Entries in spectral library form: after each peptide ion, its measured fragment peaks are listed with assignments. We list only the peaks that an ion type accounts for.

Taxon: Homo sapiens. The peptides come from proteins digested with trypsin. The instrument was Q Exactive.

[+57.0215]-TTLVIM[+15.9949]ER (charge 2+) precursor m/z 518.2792
131.082 53 a1
175.119 45 y1
232.129 38 a2
242.113 71 b2-H2O
260.124 23 b2
304.162 11 y2
355.198 18 b3-H2O
451.198 15 y3
500.284 38 y4-CH4SO
564.283 47 y4
599.352 67 y5-CH4SO
663.350 53 y5
712.437 100 y6-CH4SO
813.486 29 y7-CH4SO
877.478 15 y7
Est. probability: 0.85